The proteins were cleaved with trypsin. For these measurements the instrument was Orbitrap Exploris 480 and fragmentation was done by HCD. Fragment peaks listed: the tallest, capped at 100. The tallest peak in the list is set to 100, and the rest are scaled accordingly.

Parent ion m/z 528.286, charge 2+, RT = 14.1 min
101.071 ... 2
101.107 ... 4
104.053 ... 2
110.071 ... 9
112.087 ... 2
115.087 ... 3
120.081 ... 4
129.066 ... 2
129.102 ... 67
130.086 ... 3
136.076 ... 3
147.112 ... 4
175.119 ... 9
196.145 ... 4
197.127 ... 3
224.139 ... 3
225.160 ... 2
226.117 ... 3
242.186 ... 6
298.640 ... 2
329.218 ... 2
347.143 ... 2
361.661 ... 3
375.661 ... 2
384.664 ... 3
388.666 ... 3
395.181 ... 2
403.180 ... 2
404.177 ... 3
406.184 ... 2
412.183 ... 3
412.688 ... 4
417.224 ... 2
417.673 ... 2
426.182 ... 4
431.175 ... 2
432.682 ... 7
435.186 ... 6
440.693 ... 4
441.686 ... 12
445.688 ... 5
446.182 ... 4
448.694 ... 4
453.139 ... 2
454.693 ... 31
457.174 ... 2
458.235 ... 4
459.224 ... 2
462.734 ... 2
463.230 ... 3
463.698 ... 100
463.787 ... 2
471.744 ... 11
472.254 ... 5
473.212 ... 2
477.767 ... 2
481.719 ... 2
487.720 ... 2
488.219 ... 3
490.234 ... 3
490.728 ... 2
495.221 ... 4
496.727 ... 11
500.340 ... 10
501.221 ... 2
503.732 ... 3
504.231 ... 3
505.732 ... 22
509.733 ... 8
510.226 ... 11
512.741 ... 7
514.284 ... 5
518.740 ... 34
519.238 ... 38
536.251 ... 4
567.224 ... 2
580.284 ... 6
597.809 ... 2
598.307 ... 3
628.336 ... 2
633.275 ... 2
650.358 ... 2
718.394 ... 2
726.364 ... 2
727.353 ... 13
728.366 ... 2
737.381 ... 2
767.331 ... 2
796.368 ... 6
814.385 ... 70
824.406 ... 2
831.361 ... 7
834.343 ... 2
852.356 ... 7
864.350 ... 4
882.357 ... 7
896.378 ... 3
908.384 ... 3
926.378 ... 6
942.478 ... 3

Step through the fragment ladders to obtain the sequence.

The neutral mass is 1054.557 Da for the 2+ precursor at m/z 528.286.

The y-ion series, read from the C-terminus, with a start of 19.018 (water plus a proton):
y1 175.119: +156.101 = R
y? 417.224: +242.105 = a gap consistent with N + Q
y? 580.284: +163.060 = Y
y? 727.353: +147.069 = F
y? 814.385: +87.032 = S
y? 942.478: +128.093 = K
How far from the last y ion to MH+? 113.09 = L/I

In the b series, reading runs from the N-terminus and begins at a proton (1.007):
b2 242.186: +241.179 = a gap consistent with K + L/I
b3 329.218: +87.032 = S

From these steps alone: LKSFY<242.105>R. Each L may be isoleucine.

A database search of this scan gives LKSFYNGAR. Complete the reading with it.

242.105 = NGA (calculated 242.102)
Calculated mass 1054.556 Da; observed 1054.557 Da.

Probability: 99%
Peak identities: 101.11 imm. K, 112.09 imm. R-NH3, 120.08 imm. F, 136.08 imm. Y, 175.12 y1, 225.16 b2-NH3, 242.19 b2, 329.22 b3, 417.22 y4, 462.73 y8-H2O++, 463.23 y8-NH3++, 471.74 y8++, 580.28 y5, 727.35 y6, 796.37 y7-H2O, 814.39 y7, 942.48 y8